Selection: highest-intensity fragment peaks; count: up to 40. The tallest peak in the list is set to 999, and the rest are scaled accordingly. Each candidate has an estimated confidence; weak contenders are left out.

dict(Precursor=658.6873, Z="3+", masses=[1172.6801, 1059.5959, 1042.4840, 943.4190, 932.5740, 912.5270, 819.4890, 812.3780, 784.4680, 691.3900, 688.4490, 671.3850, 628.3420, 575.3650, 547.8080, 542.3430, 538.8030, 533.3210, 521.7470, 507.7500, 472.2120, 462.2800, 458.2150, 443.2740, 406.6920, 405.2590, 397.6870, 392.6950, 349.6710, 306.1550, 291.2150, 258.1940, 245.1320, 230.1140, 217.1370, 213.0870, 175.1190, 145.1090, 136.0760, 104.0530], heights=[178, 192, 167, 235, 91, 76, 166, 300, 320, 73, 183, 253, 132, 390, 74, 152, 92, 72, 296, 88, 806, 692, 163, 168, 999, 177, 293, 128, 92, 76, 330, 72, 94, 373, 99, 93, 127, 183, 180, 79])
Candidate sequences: {"(+144.10)-QHSNSNMVIMLIGNK(+144.10)": "98%"}
Monoisotopic mass: 1973.0430 Da
Explained intensity: 66%
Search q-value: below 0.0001
Precursor neutral mass: 1973.040 Da
Order not fixed by the main ion series: Q1-N4
Assigned peaks: 291.2150 (y1), 405.2590 (y2), 462.2800 (y3), 575.3650 (y4), 688.4490 (y5), 819.4890 (y6), 932.5740 (y7), 306.1550 (b4++), 349.6710 (b5++), 812.3780 (b6), 406.6920 (b6++), 943.4190 (b7), 472.2120 (b7++), 1042.4840 (b8), 521.7470 (b8++), 397.6870 (b6-H2O++), 217.1370 (internal IM-CO), 245.1320 (internal IM), 104.0530 (imm M), 145.1090 (whole tag)

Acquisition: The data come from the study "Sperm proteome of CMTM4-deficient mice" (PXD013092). Origin (species): Mus musculus. Recorded for this sample: material: sperm; itraq mix: Cmtm4 knockout and wild type. Protease: trypsin. The peptides were measured on Q Exactive.